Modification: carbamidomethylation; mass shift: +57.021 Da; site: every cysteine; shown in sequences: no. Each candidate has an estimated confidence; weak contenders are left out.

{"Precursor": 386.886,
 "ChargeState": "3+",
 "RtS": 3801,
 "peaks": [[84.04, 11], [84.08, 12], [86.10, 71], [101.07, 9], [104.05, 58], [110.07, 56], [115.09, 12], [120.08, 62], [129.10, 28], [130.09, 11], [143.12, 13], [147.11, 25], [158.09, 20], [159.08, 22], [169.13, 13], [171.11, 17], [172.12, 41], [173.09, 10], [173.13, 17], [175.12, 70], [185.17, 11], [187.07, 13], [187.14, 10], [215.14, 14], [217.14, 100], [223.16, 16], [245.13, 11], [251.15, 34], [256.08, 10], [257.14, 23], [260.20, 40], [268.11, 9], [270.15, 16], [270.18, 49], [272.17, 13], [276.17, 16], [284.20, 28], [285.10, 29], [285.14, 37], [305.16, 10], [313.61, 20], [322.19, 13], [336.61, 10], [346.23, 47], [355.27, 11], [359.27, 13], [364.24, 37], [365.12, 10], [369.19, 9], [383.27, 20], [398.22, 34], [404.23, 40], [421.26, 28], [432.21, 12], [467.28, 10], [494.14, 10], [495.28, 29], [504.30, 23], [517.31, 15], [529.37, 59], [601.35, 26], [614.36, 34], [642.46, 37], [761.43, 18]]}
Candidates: {"LFHFPLQTR": "99%"}
Elemental formula: C56H83N15O12
Calculated monoisotopic mass: 1157.6346 Da
Explained intensity: 30%
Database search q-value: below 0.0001
Species: Toxoplasma gondii
Order not shown by the fragments: L1-H3
Labelled peaks:
86.10 immonium L/I
175.12 y1
120.08 immonium F
110.07 immonium H
404.23 y3
398.22 b3
614.36 y5
495.28 internal HFPL
158.09 y1-NH3
761.43 y6
276.17 y2
517.31 y4
432.21 internal FHF
84.04 immonium Q-NH3
101.07 immonium Q

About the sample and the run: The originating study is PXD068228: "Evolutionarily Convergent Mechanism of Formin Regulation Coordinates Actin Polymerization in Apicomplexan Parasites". organism=Toxoplasma gondii ME49. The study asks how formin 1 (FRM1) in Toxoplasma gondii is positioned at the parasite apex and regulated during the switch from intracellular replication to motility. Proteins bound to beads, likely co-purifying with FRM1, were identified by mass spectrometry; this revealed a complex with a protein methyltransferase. Sample conditions: strain: ME49; extract: in-gel tryptic digest. Digestion: trypsin. Recorded on Orbitrap Eclipse.